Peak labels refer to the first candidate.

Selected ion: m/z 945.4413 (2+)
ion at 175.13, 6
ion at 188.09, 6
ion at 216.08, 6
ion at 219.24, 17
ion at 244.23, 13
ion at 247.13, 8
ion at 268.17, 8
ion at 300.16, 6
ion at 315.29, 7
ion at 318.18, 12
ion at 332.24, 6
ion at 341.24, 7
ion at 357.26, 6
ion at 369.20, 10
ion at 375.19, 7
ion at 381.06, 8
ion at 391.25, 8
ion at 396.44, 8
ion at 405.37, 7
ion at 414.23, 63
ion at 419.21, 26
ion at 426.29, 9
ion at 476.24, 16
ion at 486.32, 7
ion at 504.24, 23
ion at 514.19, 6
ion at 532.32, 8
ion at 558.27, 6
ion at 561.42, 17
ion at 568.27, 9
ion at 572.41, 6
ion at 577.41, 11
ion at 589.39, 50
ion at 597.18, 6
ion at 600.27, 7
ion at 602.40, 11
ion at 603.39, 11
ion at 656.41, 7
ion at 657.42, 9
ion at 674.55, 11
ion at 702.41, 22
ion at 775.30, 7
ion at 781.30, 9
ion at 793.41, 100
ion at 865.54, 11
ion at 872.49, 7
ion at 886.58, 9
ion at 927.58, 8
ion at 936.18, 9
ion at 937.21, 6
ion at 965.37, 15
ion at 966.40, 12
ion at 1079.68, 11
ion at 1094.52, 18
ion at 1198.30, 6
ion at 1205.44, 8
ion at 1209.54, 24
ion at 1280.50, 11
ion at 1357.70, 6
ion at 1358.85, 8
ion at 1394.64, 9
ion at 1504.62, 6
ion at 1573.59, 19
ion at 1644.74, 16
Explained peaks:
  375.19 y3
  504.24 y4
  603.39 y5
  702.41 y6
  865.54 y7
  1079.68 y9
  1357.70 y11
  216.08 b2
  244.23 y2-NH3
  357.26 y3-H2O
  486.32 y4-H2O
  414.23 b4-H2O
  793.41 b7-H2O
  188.09 a2
Putative IDs:
1) NTDTTYDLTYVVENNK [98%]
PTMs: none
Formula: C81H124N20O32
Theoretical neutral mass: 1888.8691 Da
Precursor error: -0.5 ppm
Residues the ladder does not order: N1-T2, D3-T5, Y6-D7, L8-T9, N14-K16

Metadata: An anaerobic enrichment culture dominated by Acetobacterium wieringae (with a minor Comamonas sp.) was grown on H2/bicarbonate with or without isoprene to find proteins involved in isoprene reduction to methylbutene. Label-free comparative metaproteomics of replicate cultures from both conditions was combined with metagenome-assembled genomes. Sample conditions: organism: enrichment culture (Acetobacterium wieringae and Comamonas sp.); material: cells; medium: H2/bicarbonate minimal medium; treatment: isoprene; time: 10 days. Enzyme used for proteolysis: trypsin. Instrument: Orbitrap Fusion Lumos, HCD. MS2 resolution: low (0.5 m/z tolerance).